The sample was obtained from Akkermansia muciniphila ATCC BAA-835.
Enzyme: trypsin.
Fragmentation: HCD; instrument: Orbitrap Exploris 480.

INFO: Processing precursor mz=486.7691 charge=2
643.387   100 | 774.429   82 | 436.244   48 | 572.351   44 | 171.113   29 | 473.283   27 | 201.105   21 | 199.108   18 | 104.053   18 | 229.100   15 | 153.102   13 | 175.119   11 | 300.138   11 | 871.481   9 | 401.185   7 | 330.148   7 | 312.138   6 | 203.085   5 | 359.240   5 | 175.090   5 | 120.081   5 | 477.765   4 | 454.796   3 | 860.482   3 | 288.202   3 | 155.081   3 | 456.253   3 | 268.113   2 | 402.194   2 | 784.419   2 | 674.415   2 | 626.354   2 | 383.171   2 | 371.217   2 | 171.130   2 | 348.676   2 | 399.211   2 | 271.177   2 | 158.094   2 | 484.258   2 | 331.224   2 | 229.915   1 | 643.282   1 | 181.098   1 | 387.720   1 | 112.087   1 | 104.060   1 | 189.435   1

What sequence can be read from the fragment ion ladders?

Neutral mass 971.524 Da (precursor m/z 486.7691, 2+).

Beginning at water plus a proton (19.018), read the y ions from the C-terminus:
y1 175.119: +156.101 = R
y2 288.202: +113.083 = L/I
y3 359.240: +71.038 = A
y4 473.283: +114.043 = N
y5 572.351: +99.068 = V
y6 643.387: +71.036 = A
y7 774.429: +131.042 = M
y8 871.481: +97.052 = P
From the final y ion to the whole peptide (MH+): 101.05 = T

Here is the b series, read from the N-terminus and starting from a proton (1.007):
b2 199.108: +198.101 = a gap that could be P + T
b3 330.148: +131.040 = M
b4 401.185: +71.037 = A

Sequence matched: TPMAVNALR (theoretical mass 971.522 Da). The steps do not tell L from I, so the letters chosen there are not shown by the ladders.

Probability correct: 99%
Peak annotations:
m/z 643.387: y6
m/z 774.429: y7
m/z 436.244: y8++
m/z 572.351: y5
m/z 171.113: a2
m/z 473.283: y4
m/z 201.105: internal PM-CO
m/z 199.108: b2
m/z 104.053: Imm-M
m/z 229.100: internal PM
m/z 175.119: y1
m/z 300.138: internal PMA
m/z 871.481: y8
m/z 401.185: b4
m/z 330.148: b3
m/z 312.138: b3-H2O
m/z 203.085: internal MA
m/z 359.240: y3
m/z 175.090: internal MA-CO
m/z 477.765: parent-H2O++
m/z 288.202: y2
m/z 456.253: y4-NH3
m/z 383.171: b4-H2O
m/z 271.177: y2-NH3
m/z 158.094: y1-NH3
m/z 181.098: b2-H2O
m/z 387.720: y7++
m/z 112.087: Imm-R-NH3